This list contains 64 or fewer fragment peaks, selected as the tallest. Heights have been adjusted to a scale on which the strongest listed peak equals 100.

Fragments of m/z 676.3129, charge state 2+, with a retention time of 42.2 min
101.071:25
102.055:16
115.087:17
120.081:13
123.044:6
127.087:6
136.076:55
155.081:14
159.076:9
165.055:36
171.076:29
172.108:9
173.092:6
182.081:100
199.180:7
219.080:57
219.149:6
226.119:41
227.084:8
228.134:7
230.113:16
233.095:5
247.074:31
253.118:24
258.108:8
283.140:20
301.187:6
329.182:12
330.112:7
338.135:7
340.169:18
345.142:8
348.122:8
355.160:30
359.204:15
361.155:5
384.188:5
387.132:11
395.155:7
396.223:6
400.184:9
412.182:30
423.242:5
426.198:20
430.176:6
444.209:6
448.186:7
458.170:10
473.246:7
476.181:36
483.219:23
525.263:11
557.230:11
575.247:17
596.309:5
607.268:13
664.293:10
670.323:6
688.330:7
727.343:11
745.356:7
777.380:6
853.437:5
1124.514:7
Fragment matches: 182.08 = y1 +Y | 253.12 = y2 +A | 607.27 = y5 +PQE | 664.29 = y6 +G | 777.38 = y7 +L | 247.07 = b2 +DM | 348.12 = b3 +T | 476.18 = b5 +GA | 575.25 = b6 +V | 688.33 = b7 +L | 745.36 = b8 +G | 330.11 = b3-H2O | 387.13 = b4-H2O | 458.17 = b5-H2O | 670.32 = b7-H2O | 727.34 = b8-H2O | 219.08 = a2 | 448.19 = a5 | 127.09 = GP-CO internal | 155.08 = GP internal | 159.08 = TG internal | 226.12 = PQ internal | 228.13 = GAV internal | 230.11 = TGA internal | 233.10 = MT internal | 258.11 = QE internal | 283.14 = GPQ internal | 329.18 = TGAV internal | 355.16 = PQE internal | 361.16 = MTGA internal | 396.22 = LGPQ internal | 412.18 = GPQE internal | 426.20 = PQEA internal | 101.07 = imm Q | 102.06 = imm E | 136.08 = imm Y
Hits: {"DMTGAVLGPQEAY": "99%"}
Mods: none; Chemical formula: C58H90N14O21S; Theoretical neutral mass: 1350.6126 Da; Bonds covered: 8 of 12; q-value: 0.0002; Order not fixed by the main ion series: D1-M2, G4-A5, P9-E11

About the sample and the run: Digest: trypsin. MS/MS on Q Exactive HF, fragmentation by HCD.